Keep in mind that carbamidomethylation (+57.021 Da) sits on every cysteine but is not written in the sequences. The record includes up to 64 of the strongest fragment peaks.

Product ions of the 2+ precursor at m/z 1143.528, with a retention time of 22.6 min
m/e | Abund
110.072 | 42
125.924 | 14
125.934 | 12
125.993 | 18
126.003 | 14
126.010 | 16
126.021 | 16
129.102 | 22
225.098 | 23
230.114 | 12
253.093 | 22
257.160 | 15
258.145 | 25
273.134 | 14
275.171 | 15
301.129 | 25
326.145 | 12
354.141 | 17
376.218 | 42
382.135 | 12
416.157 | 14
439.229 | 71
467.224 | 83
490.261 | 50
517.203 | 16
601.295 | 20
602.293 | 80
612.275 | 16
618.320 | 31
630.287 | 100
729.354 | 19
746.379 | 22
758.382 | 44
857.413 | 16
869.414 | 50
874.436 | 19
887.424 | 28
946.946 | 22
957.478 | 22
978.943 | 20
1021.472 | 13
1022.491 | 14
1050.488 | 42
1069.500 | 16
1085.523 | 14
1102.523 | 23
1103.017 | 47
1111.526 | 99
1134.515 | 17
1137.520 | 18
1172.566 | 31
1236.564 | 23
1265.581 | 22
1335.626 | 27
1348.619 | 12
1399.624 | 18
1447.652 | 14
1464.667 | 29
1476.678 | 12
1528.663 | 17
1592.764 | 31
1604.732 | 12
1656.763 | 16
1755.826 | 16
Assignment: ITDHYKEYSQM[+15.9949]QQQNTQK
Estimated probability: 99%
PTMs: oxidation on M11
Cleavages seen: 14 of 17
From protein: PHD finger protein 10 (PHF10, Q8WUB8)
Position in protein: 173-190
Organism: Homo sapiens
Assignments: 110.072 = Imm-H; 129.102 = y1-18; 225.098 = internal DH-28; 230.114 = internal TQ; 253.093 = internal DH; 257.160 = y2-18; 258.145 = y2-17; 273.134 = internal HY-28; 275.171 = y2; 301.129 = internal HY; 354.141 = internal TDH; 376.218 = y3; 416.157 = internal DHY; 439.229 = a4; 467.224 = b4; 490.261 = y4; 517.203 = internal TDHY; 601.295 = y5-17; 602.293 = a5; 612.275 = b5-18; 618.320 = y5; 630.287 = b5; 729.354 = y6-17; 746.379 = y6; 758.382 = b6; 857.413 = y7-17; 869.414 = b7-18; 874.436 = y7; 887.424 = b7; 946.946 = y15-64^2; 957.478 = y8-64; 978.943 = y15^2; 1021.472 = y8; 1022.491 = a8; 1050.488 = b8; 1111.526 = precursor-64^2; 1134.515 = precursor-18^2; 1137.520 = b9; 1172.566 = y10-64; 1236.564 = y10; 1265.581 = b10; 1335.626 = y11-64; 1348.619 = b11-64; 1399.624 = y11; 1464.667 = y12-64; 1476.678 = b12-64; 1528.663 = y12; 1592.764 = y13-64; 1604.732 = b13-64; 1656.763 = y13; 1755.826 = y14-64

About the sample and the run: Taxon: Homo sapiens. The sample: strain: DG75; material: Burkitt lymphoma cells; extract: phosphotyrosine enrichment; method: Q Exactive LC-MS/MS. Protein digestion was performed with trypsin. The method of fragmentation was HCD.